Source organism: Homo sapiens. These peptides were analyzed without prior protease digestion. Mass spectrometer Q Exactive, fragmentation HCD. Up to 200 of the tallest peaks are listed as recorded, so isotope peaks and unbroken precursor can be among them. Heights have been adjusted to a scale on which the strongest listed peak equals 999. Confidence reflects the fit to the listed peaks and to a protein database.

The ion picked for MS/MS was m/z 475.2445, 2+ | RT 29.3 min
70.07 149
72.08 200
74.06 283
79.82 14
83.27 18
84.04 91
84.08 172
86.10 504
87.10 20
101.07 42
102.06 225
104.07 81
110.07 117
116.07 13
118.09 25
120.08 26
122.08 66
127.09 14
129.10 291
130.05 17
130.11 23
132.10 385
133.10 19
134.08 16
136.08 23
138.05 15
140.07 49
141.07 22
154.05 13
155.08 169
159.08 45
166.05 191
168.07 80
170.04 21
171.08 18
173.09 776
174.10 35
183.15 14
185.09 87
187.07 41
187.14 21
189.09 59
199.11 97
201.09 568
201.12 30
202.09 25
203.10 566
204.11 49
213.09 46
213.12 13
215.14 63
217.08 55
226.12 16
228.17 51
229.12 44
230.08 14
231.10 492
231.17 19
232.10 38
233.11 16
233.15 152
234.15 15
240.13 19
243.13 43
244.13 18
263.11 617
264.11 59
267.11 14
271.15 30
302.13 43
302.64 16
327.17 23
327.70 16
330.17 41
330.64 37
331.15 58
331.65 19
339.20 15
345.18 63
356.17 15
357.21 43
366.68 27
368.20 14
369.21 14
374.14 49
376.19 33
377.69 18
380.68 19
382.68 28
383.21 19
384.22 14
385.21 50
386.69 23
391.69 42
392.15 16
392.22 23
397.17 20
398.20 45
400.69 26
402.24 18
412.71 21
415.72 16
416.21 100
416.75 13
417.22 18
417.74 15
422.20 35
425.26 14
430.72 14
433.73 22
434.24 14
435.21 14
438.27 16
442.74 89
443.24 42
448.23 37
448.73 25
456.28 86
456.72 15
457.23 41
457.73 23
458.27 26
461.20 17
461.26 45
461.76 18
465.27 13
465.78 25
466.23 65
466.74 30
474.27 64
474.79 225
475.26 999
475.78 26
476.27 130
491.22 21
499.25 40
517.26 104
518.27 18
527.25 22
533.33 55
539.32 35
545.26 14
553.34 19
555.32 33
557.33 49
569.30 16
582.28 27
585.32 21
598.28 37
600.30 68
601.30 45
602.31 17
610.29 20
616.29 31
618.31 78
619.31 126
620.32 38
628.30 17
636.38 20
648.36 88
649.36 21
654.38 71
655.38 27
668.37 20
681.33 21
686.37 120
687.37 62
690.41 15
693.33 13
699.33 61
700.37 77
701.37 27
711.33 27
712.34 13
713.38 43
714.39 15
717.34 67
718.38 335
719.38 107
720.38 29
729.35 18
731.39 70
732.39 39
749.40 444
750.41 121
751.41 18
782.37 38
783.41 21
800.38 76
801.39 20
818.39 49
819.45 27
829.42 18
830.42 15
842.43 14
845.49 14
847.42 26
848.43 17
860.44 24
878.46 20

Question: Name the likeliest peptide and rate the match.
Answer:
#1 AETDKATTL (prob. 99%)

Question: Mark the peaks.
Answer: a2 173.09; b2 201.09; Imm-L/I 86.10; y7 749.40; y1 132.10; Imm-T 74.06; Imm-E 102.06; Imm-K-17 84.08; y2 233.15; y7 isotope 750.41; int TDKA 416.21; Imm-E-18 84.04; y6 648.36; b8-18 800.38; y7-18 731.39; b7 717.34; parent-18^2 466.23; int TDK 345.18; y2-18 215.14; b7-18 699.33; y5 533.33; b8 818.39; b3 302.13; y7-18 isotope 732.39; b6-18 598.28; a2 isotope 174.10; b6 616.29; parent-18^2 isotope 466.74; b8-18^2 400.69; b2 isotope 202.09; y8-18 860.44; int TDK-18 327.17; b5-18 527.25; y6 isotope 649.36; Imm-L/I isotope 87.10; y1 isotope 133.10; int KATT 402.24; int TDKA isotope 417.22; y7 2nd isotope 751.41; y2 isotope 234.15; y8-18^2 430.72

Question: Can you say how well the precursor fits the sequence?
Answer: Against the calculated m/z of 475.2455, the error is -2.0 ppm.

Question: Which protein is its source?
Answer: Transcription factor-like 5 protein (TCFL5, Q9UL49), residues 432 to 440.

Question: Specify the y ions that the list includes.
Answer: y1, y2, y5, y6 and y7.

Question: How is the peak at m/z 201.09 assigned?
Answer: Assignment for m/z 201.09: b2, i.e. the first 2 residues (AE), charge 1+.